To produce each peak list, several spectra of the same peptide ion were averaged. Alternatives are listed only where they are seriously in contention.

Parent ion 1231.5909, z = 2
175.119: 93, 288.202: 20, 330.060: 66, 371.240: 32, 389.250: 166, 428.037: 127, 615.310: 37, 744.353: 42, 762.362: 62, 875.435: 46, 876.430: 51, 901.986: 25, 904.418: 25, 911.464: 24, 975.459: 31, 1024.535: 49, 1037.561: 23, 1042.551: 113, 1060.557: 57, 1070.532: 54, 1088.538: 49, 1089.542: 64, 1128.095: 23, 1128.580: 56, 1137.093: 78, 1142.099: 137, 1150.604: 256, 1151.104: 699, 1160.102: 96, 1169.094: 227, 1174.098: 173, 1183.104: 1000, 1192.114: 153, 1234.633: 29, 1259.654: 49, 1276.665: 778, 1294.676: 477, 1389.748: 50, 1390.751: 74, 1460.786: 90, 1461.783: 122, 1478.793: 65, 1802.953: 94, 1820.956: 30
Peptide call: M(ox)GSTGIGNGIAIPH(ph)GKLEEDTLR
Match confidence: probable, 90%
Also possible: none
Modified residues: oxidation on M1 and phosphorylation on H14; Elemental formula: C100H169N30O38PS; Theoretical neutral mass: 2461.1672 Da; Backbone bonds with an ion: 9 of 22; Protein match: Nitrogen regulatory protein (ptsN, P69829); Species: Escherichia coli
Matched peaks:
175.119: 93 (y1), 288.202: 20 (y2), 330.060: 66 (unassigned), 371.240: 32 (y3-18), 389.250: 166 (y3), 428.037: 127 (unassigned), 615.310: 37 (y5-18), 744.353: 42 (unassigned), 762.362: 62 (y6), 875.435: 46 (y7), 876.430: 51 (a10), 901.986: 25 (unassigned), 904.418: 25 (b10), 911.464: 24 (b11-64), 975.459: 31 (b11), 1024.535: 49 (b12-64), 1037.561: 23 (unassigned), 1042.551: 113 (y9-18), 1060.557: 57 (y9), 1070.532: 54 (b12-18), 1088.538: 49 (b12), 1089.542: 64 (b12 M+1), 1128.095: 23 (unassigned), 1128.580: 56 (unassigned), 1137.093: 78 (unassigned), 1142.099: 137 (unassigned), 1150.604: 256 (unassigned), 1151.104: 699 (unassigned), 1160.102: 96 (unassigned), 1169.094: 227 (unassigned), 1174.098: 173 (unassigned), 1183.104: 1000 (unassigned), 1192.114: 153 (unassigned), 1234.633: 29 (unassigned), 1259.654: 49 (unassigned), 1276.665: 778 (unassigned), 1294.676: 477 (unassigned), 1389.748: 50 (unassigned), 1390.751: 74 (unassigned), 1460.786: 90 (unassigned), 1461.783: 122 (unassigned), 1478.793: 65 (unassigned), 1802.953: 94 (unassigned), 1820.956: 30 (unassigned)

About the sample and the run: Species sampled: Escherichia coli. Ions fragmented via HCD.